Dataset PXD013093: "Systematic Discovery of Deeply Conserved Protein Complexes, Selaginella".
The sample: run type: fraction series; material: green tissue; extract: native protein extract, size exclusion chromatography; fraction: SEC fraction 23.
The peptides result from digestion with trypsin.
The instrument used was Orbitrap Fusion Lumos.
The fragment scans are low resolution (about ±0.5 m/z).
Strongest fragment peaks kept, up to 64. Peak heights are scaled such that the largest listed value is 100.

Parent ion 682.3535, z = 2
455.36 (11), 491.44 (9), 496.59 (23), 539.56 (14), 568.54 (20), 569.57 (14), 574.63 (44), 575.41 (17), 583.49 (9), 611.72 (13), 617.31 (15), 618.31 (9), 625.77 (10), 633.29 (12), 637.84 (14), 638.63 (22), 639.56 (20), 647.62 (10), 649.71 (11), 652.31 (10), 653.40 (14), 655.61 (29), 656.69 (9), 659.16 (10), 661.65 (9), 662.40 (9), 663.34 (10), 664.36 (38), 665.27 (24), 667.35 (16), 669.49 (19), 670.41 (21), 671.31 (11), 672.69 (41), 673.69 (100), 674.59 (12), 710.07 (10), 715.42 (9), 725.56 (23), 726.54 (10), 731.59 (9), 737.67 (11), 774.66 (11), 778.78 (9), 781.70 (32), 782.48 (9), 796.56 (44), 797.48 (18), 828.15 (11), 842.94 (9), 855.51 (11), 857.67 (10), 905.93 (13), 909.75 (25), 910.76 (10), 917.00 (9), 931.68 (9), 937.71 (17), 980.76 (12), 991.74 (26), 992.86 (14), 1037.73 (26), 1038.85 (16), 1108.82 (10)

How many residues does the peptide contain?
Number of residues: 15.

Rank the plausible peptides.
SPAAGAIASFGGTTR 0.99

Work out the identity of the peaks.
prec-18^2 = 673.69 | y8 = 796.56 | y11 = 1037.73 | y9 = 909.75 | y7 = 725.56 | y6 = 638.63 | b7 = 568.54 | y8+i = 797.48 | y11+i = 1038.85 | y10 = 980.76 | b6 = 455.36 | y12 = 1108.82 | y9+i = 910.76 | y5 = 491.44

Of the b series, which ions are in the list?
b6 and b7.